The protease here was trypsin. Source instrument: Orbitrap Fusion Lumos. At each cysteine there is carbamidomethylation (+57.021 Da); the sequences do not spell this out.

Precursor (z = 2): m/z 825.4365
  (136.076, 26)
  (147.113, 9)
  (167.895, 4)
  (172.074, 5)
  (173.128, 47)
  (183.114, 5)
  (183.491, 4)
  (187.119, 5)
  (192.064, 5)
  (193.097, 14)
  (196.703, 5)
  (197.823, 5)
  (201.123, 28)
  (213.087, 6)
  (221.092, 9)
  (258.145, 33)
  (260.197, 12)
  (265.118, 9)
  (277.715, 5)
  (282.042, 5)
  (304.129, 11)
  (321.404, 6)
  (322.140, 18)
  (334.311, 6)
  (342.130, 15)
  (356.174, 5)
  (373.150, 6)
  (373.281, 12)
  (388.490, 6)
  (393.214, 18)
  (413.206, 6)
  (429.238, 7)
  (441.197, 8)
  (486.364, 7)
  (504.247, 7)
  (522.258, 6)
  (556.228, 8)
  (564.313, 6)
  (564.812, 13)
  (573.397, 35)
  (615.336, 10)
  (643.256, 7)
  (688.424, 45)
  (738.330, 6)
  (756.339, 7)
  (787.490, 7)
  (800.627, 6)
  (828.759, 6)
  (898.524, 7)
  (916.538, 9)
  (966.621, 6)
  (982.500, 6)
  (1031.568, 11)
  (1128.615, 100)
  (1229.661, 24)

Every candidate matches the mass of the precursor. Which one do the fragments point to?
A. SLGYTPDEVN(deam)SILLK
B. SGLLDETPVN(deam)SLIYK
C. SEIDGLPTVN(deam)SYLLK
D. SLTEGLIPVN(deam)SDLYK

SLGYTPDEVN(deam)SILLK, choice A.

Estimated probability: 0.99
Assignments:
136.076  Imm-Y
147.113  y1+
173.128  a2+
183.114  b2-H2O+
193.097  GY-CO internal
201.123  b2+
213.087  PD internal
221.092  GY internal
258.145  b3+
260.197  y2+
265.118  YT internal
304.129  GYT-H2O internal
322.140  GYT internal
342.130  PDE internal
373.281  y3+
441.197  PDEV internal
486.364  y4+
504.247  b5-H2O+
522.258  b5+
556.228  PDEVN(deam) internal
564.812  y10++
573.397  y5+
615.336  y11++
643.256  PDEVN(deam)S internal
688.424  y6+
787.490  y7+
898.524  y8-H2O+
916.538  y8+
1031.568  y9+
1128.615  y10+
1229.661  y11+